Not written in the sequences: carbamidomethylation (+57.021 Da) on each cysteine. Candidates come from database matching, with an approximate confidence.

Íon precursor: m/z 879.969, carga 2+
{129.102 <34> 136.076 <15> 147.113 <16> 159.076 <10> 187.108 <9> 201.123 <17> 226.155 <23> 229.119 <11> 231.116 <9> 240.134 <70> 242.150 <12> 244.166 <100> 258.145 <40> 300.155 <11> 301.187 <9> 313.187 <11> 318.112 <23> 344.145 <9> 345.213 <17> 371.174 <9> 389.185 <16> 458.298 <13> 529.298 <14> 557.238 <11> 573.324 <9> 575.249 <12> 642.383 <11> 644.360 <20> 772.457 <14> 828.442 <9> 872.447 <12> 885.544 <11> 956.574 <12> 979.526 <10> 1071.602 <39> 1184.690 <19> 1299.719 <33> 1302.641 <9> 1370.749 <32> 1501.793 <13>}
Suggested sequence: ASVMADIDALKADITPK - confident
Monoisotopic mass: 1757.9233 Da
Bonds covered: 15 of 16
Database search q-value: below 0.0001
Protein: Apolipoprotein A-I (LOC127362115, A0A8P4GDQ8)
Species: Dicentrarchus labrax
Neutral mass: 1757.923 Da
Peak labels:
- 129.102: y1-H2O
- 147.113: y1
- 159.076: b2
- 187.108: internal-SV
- 201.123: internal-DI-CO
- 226.155: y2-H2O
- 229.119: internal-DI
- 231.116: internal-VM
- 240.134: b3-H2O
- 244.166: y2
- 258.145: b3
- 300.155: internal-ADI
- 318.112: internal-MAD
- 344.145: internal-DID
- 345.213: y3
- 371.174: b4-H2O
- 389.185: b4
- 458.298: y4
- 557.238: b6-H2O
- 573.324: y5
- 575.249: b6
- 644.360: y6
- 772.457: y7
- 885.544: y8
- 956.574: y9
- 1071.602: y10
- 1184.690: y11
- 1299.719: y12
- 1370.749: y13
- 1501.793: y14

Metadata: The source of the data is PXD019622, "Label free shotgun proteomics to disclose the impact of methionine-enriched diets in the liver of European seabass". Organism(s): Dicentrarchus labrax. Recorded for this sample: material: liver; time: 85 days of feeding. Digestion of the proteins employed trypsin. The peptides were measured on Q Exactive.